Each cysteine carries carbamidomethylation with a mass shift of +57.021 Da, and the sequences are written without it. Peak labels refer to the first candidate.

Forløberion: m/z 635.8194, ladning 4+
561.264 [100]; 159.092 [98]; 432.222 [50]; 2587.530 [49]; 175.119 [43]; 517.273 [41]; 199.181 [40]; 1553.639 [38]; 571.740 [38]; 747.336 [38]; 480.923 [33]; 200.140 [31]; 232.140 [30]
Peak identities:
y5: 561.26
Imm-W: 159.09
y4: 432.22
y1: 175.12
a2: 199.18
y6: 747.34
y2: 232.14
Candidate peptides:
- LLDEQELKPGALASAAADWEAEGR [60%]

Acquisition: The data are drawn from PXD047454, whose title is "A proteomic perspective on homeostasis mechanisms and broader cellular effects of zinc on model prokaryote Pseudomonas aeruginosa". The sample was sourced from Pseudomonas aeruginosa PAO1. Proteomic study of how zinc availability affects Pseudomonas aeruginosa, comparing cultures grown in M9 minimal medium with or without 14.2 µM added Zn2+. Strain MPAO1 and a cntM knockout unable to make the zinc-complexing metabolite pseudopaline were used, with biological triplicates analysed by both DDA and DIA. Sample conditions: material: cells; medium: M9 minimal medium; time: 16 h (mid-log phase). The proteins underwent trypsin digestion. The mass spectrometer was Q Exactive.